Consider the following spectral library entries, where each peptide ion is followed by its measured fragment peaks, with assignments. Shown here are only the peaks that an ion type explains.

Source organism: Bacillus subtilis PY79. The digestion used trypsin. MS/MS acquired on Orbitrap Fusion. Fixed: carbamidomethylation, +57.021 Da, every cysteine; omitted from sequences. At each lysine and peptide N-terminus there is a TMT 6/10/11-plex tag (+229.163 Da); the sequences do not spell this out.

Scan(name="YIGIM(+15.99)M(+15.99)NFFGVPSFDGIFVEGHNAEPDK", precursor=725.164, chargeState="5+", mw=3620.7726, mz=[110.071,120.081,136.076,157.097,167.082,185.092,230.170,262.086,376.277,393.234,447.188,491.304,504.211,506.319,535.343,563.340,588.357,648.430,676.425,699.388,717.399,759.464,788.438,823.461,902.480,1020.537,1167.616,1231.609,1453.728,1471.739,1641.849], rel=[16.8,48.2,12.5,6.6,7.0,11.5,40.3,8.1,64.7,8.9,10.5,16.5,6.5,14.8,7.9,27.5,100.0,13.3,56.5,8.3,13.3,6.2,14.7,54.1,22.6,19.4,21.3,44.2,6.5,19.8,6.9], label=["imm. H","imm. F","imm. Y","int GV","int PS-H2O","int PS","cleaved tag","int M(+15.99)N","y1+","b1+","int PSFD","y2+","int PSFDG","b2+","a3+","b3+","y3+","a4+","b4+","y4-H2O+","y4+","b5-CH4SO+","y5+","b5+","y6+","b7-CH4SO+","b8-CH4SO+","b8+","y11-H2O+","y11+","y13+"])
Posterior probability: 0.99

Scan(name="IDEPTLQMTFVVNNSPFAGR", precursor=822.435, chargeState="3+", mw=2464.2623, mz=[101.071,120.081,175.119,230.170,242.150,315.260,343.255,458.282,547.300,559.331,587.326,634.332,748.375,757.432,767.416,785.427,845.394,862.419,870.515,880.502,898.511,944.462,961.488,1026.570,1060.556,1207.623,1240.649,1308.671], rel=[9.6,31.4,15.0,54.8,12.2,8.1,10.0,28.3,26.4,9.6,50.3,15.1,15.3,12.1,72.0,100.0,8.5,40.3,16.0,30.6,57.8,9.0,51.0,42.3,29.2,17.1,14.1,10.9], label=["imm. Q","imm. F","y1+","cleaved tag","int LQ","a1+","b1+","b2+","y5+","a3+","b3+","y6+","y7+","a5+","b5-H2O+","b5+","y8-NH3+","y8+","a6+","b6-H2O+","b6+","y9-NH3+","y9+","b7+","y10+","y11+","b9-H2O+","y12+"])
Posterior probability: 0.90